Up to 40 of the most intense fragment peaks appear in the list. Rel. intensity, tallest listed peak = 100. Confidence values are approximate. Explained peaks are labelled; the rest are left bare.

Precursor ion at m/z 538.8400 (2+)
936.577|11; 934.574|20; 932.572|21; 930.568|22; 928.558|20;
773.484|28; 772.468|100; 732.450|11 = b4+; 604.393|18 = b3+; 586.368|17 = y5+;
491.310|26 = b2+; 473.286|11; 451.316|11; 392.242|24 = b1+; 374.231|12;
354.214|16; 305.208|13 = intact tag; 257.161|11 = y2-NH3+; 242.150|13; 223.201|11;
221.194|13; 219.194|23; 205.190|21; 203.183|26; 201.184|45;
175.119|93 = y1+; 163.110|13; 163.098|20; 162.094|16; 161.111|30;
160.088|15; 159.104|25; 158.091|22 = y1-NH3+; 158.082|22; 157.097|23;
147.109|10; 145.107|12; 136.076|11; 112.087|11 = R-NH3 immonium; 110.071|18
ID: [+304.2054]-SVLQAVR (0.99)
Mass error: -0.2 ppm; Explained intensity: 28%; Neutral mass: 1075.665 Da

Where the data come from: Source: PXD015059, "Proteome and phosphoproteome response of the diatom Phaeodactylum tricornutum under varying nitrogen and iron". Sample origin: Phaeodactylum tricornutum. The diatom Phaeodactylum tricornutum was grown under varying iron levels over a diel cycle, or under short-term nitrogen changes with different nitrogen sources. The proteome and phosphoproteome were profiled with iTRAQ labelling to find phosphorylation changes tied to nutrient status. Recorded for this sample: material: cells. The enzyme used for digestion was trypsin. What were the spectra measured on? LTQ Orbitrap Velos.